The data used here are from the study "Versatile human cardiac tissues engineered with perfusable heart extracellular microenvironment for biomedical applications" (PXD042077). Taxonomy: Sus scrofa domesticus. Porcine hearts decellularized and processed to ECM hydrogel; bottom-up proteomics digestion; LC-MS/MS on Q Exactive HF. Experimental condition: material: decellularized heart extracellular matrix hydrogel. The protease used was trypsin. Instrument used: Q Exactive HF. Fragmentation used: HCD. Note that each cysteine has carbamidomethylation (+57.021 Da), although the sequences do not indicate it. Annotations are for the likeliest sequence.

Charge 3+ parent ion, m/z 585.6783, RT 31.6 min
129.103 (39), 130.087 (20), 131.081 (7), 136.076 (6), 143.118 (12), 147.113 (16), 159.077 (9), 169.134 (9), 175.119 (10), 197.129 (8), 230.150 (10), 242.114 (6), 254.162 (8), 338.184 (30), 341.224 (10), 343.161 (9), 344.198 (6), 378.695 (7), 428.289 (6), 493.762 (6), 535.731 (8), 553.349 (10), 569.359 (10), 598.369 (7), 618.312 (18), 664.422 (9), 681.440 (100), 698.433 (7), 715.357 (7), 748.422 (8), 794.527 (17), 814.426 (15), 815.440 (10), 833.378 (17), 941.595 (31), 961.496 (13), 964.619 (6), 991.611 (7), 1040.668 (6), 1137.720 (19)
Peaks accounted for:
147.113 y(1)
428.289 y(4)
681.440 y(6)
341.224 y(6)^2
794.527 y(7)
941.595 y(8)
1040.668 y(9)
1137.720 y(10)
569.359 y(10)^2
159.077 b(2)
618.312 b(6)
715.357 b(7)
814.426 b(8)
961.496 b(9)
748.422 b(14)^2
129.103 y(1)-H2O
130.087 y(1)-NH3
664.422 y(6)-NH3
242.114 b(3)-H2O
343.161 b(4)-H2O
131.081 a(2)
169.134 internal PV-CO
197.129 internal PV
230.150 internal TK
254.162 internal PR
344.198 internal PVF
Assignment: ASTTKEPVFIPRPAIK (almost certain)
Calculated monoisotopic mass: 1754.0091 Da; Share of listed intensity explained: 74%; Bonds covered: 9 of 15; Order taken from the database: A1-S2, T3-E6, P11-R12, P13-A14